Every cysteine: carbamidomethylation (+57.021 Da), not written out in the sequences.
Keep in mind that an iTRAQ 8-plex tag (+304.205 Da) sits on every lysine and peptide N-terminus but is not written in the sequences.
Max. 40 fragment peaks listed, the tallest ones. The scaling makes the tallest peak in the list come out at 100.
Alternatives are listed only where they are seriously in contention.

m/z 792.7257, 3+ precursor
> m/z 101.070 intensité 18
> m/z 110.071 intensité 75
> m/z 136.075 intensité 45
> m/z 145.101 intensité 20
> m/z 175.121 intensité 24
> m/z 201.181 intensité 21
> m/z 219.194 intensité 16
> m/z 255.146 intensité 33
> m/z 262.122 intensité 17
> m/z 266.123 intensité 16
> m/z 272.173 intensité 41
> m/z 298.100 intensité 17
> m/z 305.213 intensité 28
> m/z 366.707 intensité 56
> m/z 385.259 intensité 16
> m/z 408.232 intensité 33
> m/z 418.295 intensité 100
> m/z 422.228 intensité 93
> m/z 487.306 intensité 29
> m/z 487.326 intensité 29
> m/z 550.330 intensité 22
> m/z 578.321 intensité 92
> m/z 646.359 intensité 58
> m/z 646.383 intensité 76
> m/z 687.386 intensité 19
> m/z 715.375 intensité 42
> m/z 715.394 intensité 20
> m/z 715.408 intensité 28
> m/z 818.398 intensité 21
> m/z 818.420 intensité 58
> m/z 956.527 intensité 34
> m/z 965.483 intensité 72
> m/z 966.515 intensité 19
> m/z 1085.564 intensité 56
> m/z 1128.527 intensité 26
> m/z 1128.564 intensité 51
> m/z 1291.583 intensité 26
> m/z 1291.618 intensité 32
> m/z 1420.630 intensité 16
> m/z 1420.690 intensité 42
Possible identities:
* ICHQIEYYFGDFNLPR | 99%
Modifications: only the fixed ones
Formula: C103[13C]7H158N27[15N]O29S
Calculated monoisotopic mass: 2375.1675 Da
Error: -5.2 ppm
Intensity explained: 67%
Cleavages seen: 13 of 15
What each peak is:
> m/z 101.070 intensité 18 "Q immonium"
> m/z 110.071 intensité 75 "H immonium"
> m/z 136.075 intensité 45 "Y immonium"
> m/z 145.101 intensité 20 "?"
> m/z 175.121 intensité 24 "y1"
> m/z 201.181 intensité 21 "?"
> m/z 219.194 intensité 16 "?"
> m/z 255.146 intensité 33 "y2-NH3"
> m/z 262.122 intensité 17 "?"
> m/z 266.123 intensité 16 "HQ internal"
> m/z 272.173 intensité 41 "y2"
> m/z 298.100 intensité 17 "CH internal"
> m/z 305.213 intensité 28 "whole tag"
> m/z 366.707 intensité 56 "?"
> m/z 385.259 intensité 16 "y3"
> m/z 408.232 intensité 33 "?"
> m/z 418.295 intensité 100 "b1"
> m/z 422.228 intensité 93 "b4++"
> m/z 487.306 intensité 29 "?"
> m/z 487.326 intensité 29 "?"
> m/z 550.330 intensité 22 "a2"
> m/z 578.321 intensité 92 "b2"
> m/z 646.359 intensité 58 "y5"
> m/z 646.383 intensité 76 "?"
> m/z 687.386 intensité 19 "a3"
> m/z 715.375 intensité 42 "?"
> m/z 715.394 intensité 20 "b3"
> m/z 715.408 intensité 28 "?"
> m/z 818.398 intensité 21 "?"
> m/z 818.420 intensité 58 "y7"
> m/z 956.527 intensité 34 "b5"
> m/z 965.483 intensité 72 "y8"
> m/z 966.515 intensité 19 "?"
> m/z 1085.564 intensité 56 "b6"
> m/z 1128.527 intensité 26 "?"
> m/z 1128.564 intensité 51 "y9"
> m/z 1291.583 intensité 26 "?"
> m/z 1291.618 intensité 32 "y10"
> m/z 1420.630 intensité 16 "y11"
> m/z 1420.690 intensité 42 "?"

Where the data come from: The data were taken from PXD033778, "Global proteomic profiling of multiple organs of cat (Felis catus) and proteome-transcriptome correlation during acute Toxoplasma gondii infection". Species sampled: Felis catus. Cats were orally infected with Toxoplasma gondii PRU cysts or given PBS, and six organs were harvested on day 7 post-infection. iTRAQ 8-plex proteomics compared infected and control cats in each organ. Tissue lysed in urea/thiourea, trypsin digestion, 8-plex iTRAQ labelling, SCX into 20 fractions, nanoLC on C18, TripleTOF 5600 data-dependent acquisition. Sample conditions: time: 7 days post-infection. Protease: trypsin. For these measurements the instrument was TripleTOF 5600.